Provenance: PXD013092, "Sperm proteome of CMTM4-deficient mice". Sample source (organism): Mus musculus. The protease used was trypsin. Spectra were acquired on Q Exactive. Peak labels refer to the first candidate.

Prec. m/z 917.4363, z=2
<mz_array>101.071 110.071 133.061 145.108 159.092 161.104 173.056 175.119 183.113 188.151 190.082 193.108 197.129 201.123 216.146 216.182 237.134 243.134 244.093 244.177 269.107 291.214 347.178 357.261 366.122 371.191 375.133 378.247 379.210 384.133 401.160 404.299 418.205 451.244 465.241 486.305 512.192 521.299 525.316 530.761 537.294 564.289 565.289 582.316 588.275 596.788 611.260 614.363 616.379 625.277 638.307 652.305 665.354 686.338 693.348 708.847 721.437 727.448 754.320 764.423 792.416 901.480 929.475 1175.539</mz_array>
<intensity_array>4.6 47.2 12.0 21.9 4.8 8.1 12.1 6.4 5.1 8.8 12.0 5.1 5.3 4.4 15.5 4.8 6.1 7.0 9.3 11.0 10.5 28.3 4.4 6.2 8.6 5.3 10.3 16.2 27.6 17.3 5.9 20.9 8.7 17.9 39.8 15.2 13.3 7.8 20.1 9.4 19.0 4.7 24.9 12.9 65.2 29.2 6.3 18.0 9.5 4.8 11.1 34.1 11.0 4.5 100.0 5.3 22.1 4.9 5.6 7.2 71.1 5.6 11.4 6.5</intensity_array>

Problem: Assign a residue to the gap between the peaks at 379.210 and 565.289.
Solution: Spacing 186.079 -> tryptophan (W), residue mass 186.079.

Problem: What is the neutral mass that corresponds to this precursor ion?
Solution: 1832.858 Da, from (m/z − 1.00728) × 2.

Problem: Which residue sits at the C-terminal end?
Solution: Asparagine (N)

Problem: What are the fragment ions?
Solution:
y1 +N	133.061
y2 +G	190.082
b1 +[+144.1021]-A	216.146
b2 +Y	379.210
b3 +W	565.289
b4 +Q	693.348
b5 +V	792.416
b6 +H	929.475
b7²⁺ +M	530.761
b8 +D	1175.539
b8²⁺	588.275
b9²⁺ +Q	652.305
b10²⁺ +L	708.847
y2-NH3	173.056
a1	188.151
a3	537.294
a4	665.354
a5	764.423
a6	901.480
int. VH	237.134
int. LE	243.134
int. DQ	244.093
int. HM	269.107
int. QLE	371.191
int. MDQ	375.133
int. HMD	384.133
int. HMDQ	512.192
immonium Q	101.071
immonium H	110.071
immonium W	159.092
tag ion	145.108

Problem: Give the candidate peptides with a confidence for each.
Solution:
1) [+144.1021]-AYWQVHMDQLEVGN (prob. 99%)

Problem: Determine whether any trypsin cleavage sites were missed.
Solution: Missed sites: 0.

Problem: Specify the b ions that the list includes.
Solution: b1, b2, b3, b4, b5, b6, b7, b8, b9 and b10.

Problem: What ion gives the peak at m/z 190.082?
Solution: The ion observed at m/z 190.082 is y2. It represents the last 2 residues (GN), charge 1+.